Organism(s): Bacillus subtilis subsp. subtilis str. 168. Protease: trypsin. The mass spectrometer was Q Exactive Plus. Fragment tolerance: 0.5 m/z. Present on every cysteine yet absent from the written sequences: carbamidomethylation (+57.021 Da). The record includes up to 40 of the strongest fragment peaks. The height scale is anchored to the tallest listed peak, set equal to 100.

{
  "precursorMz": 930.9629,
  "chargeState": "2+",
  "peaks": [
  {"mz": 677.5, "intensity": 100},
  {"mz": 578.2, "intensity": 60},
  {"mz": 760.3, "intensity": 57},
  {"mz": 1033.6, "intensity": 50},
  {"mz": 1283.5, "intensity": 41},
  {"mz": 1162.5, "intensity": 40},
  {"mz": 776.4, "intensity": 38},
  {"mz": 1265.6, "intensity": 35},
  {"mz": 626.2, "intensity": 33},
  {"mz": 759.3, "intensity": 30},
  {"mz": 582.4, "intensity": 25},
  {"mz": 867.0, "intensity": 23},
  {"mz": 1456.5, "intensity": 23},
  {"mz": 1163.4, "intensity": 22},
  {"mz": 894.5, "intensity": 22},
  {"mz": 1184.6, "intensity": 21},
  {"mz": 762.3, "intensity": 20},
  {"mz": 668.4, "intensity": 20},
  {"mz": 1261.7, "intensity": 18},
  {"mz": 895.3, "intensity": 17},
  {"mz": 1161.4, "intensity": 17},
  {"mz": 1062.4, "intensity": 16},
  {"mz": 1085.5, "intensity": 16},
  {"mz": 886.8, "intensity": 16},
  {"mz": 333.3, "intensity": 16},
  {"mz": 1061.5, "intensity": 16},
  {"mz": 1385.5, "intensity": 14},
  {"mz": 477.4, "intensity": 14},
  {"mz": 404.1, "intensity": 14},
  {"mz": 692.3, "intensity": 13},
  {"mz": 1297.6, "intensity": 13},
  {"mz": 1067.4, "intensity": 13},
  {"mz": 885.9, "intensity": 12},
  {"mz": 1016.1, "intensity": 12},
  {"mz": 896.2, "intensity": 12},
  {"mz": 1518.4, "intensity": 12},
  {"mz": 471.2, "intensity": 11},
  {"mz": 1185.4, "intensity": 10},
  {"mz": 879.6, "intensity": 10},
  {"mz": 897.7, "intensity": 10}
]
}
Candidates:
1) EVNQEVQ[+0.9840]SGLVVTDNTK [very strong, 98%]
Formula: C77H129N21O32
Calculated monoisotopic mass: 1859.9113 Da
Precursor mass error: -0.0 ppm
Intensity explained: 56%
Cleavages seen: 9 of 16
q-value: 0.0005
Source protein: Methyl-accepting chemotaxis protein McpB (mcpB, P39215)
Protein positions: 553-569
Protein's organism: Bacillus subtilis
Observed mass: 1859.911 Da
Order not fixed by the main ion series: E1-N3, S8-L10, D14-K17
What each peak is:
471.2  b4+
477.4  y4+
578.2  y5+
677.5  y6+
760.3  y14++
776.4  y7+
1033.6  y10+
1067.4  b10-H2O+
1085.5  b10+
1162.5  y11+
1163.4  y11+ isotope
1184.6  b11+
1261.7  y12+
1265.6  b12-H2O+
1283.5  b12+